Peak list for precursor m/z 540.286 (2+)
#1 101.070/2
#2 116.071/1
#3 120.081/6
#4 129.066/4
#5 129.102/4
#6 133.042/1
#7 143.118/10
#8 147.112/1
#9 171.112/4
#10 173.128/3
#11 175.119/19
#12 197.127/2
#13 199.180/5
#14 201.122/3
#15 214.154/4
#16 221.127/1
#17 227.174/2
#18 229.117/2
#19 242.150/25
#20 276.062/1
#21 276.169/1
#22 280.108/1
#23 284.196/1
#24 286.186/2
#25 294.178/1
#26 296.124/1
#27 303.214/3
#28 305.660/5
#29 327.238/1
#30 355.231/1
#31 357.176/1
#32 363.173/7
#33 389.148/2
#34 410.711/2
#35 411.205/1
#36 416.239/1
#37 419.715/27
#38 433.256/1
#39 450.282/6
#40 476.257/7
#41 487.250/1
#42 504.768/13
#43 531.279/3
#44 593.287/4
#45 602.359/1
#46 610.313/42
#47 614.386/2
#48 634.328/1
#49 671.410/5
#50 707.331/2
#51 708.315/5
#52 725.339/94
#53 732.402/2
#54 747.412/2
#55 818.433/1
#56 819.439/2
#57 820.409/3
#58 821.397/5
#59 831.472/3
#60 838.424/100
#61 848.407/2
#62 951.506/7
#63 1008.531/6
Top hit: AGILDC(cam)FKR (almost certain, 99%)
Elemental formula: C47H78N14O13S; Share of listed intensity explained: 92%; Cleavages seen: 8 of 8; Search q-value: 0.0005; Taxon: Saccharomyces cerevisiae; Precursor neutral mass: 1078.557 Da; Residues whose order the peaks leave open: none
Fragment annotation:
#1 101.070/2 [a2]
#2 116.071/1 [unassigned]
#3 120.081/6 [imm. F]
#4 129.066/4 [b2]
#5 129.102/4 [unassigned]
#6 133.042/1 [imm. C(cam)]
#7 143.118/10 [int. GI-CO]
#8 147.112/1 [unassigned]
#9 171.112/4 [int. GI]
#10 173.128/3 [unassigned]
#11 175.119/19 [y1]
#12 197.127/2 [unassigned]
#13 199.180/5 [int. IL-CO]
#14 201.122/3 [int. LD-CO]
#15 214.154/4 [a3]
#16 221.127/1 [unassigned]
#17 227.174/2 [int. IL]
#18 229.117/2 [int. LD]
#19 242.150/25 [b3]
#20 276.062/1 [int. DC(cam)]
#21 276.169/1 [int. FK]
#22 280.108/1 [unassigned]
#23 284.196/1 [int. GIL]
#24 286.186/2 [y2-NH3]
#25 294.178/1 [unassigned]
#26 296.124/1 [unassigned]
#27 303.214/3 [y2]
#28 305.660/5 [y4++]
#29 327.238/1 [a4]
#30 355.231/1 [b4]
#31 357.176/1 [unassigned]
#32 363.173/7 [y5++]
#33 389.148/2 [int. LDC(cam)]
#34 410.711/2 [y6-H2O++]
#35 411.205/1 [y6-NH3++]
#36 416.239/1 [unassigned]
#37 419.715/27 [y6++]
#38 433.256/1 [y3-NH3]
#39 450.282/6 [y3]
#40 476.257/7 [y7++]
#41 487.250/1 [unassigned]
#42 504.768/13 [y8++]
#43 531.279/3 [parent-H2O++]
#44 593.287/4 [y4-NH3]
#45 602.359/1 [unassigned]
#46 610.313/42 [y4]
#47 614.386/2 [unassigned]
#48 634.328/1 [unassigned]
#49 671.410/5 [unassigned]
#50 707.331/2 [y5-H2O]
#51 708.315/5 [y5-NH3]
#52 725.339/94 [y5]
#53 732.402/2 [unassigned]
#54 747.412/2 [unassigned]
#55 818.433/1 [unassigned]
#56 819.439/2 [unassigned]
#57 820.409/3 [y6-H2O]
#58 821.397/5 [y6-NH3]
#59 831.472/3 [unassigned]
#60 838.424/100 [y6]
#61 848.407/2 [unassigned]
#62 951.506/7 [y7]
#63 1008.531/6 [y8]

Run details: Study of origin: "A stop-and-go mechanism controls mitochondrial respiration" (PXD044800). The biological source of the sample is Saccharomyces cerevisiae. The study asks how assembly of respiratory complex IV and ATP synthase (complex V) is coordinated in yeast mitochondria, identifying the protein Mra1 as a brake on complex IV assembly. Mitochondria from wild-type and knockout yeast were analysed by complexome profiling (blue-native gel slices) and by differential label-free proteomics of triplicate mitochondrial preparations. Sample conditions: material: mitochondria. Protease for the digest: trypsin. Acquisition was done on Orbitrap Exploris 480.